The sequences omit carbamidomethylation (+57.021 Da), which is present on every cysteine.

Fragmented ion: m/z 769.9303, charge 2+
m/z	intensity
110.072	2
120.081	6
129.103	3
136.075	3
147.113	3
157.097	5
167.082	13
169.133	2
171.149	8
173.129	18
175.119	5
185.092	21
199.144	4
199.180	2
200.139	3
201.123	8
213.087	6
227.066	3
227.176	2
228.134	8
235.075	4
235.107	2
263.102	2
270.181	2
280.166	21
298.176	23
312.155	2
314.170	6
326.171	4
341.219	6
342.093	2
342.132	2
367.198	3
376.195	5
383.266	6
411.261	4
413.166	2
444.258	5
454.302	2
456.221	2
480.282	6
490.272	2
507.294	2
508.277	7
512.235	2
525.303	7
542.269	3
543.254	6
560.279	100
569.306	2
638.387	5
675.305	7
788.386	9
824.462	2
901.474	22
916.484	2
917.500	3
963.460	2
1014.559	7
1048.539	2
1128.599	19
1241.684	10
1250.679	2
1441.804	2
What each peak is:
175.119	y1
376.195	y3
560.279	y5
675.305	y6
788.386	y7
901.474	y8
1014.559	y9
1128.599	y10
1241.684	y11
1441.804	y13
185.092	b2
298.176	b3
411.261	b4
525.303	b5
638.387	b6
542.269	y5-H2O
543.254	y5-NH3
167.082	b2-H2O
280.166	b3-H2O
507.294	b5-H2O
508.277	b5-NH3
157.097	a2
270.181	a3
383.266	a4
173.129	int. SI-CO
199.180	int. II-CO
200.139	int. IN-CO
201.123	int. SI
213.087	int. DP
227.176	int. II
228.134	int. IN
326.171	int. IDP
341.219	int. IIN
454.302	int. IINI
Candidate: PSIINILIDPSSNR
Posterior probability: 0.99
Also possible: none found
Formula: C67H115N19O22; Calculated mass: 1537.8464 Da; Explained intensity: 80%; Cleavages seen: 11 of 13; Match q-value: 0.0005; Neutral mass: 1537.846 Da; Residues whose order the peaks leave open: P10-S11, S12-N13

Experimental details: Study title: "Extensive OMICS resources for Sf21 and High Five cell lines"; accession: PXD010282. Species listed for the study: Spodoptera frugiperda and Trichoplusia ni. Conditions of this sample: strain: Sf21; material: cells; extract: tryptic peptides, high pH reversed-phase prefractionated; method: MaxQuant Andromeda peak list, HCD FTMS. The digestion used trypsin. Multiply charged fragments may be listed at their singly charged m/z, since the data were charge-deconvoluted.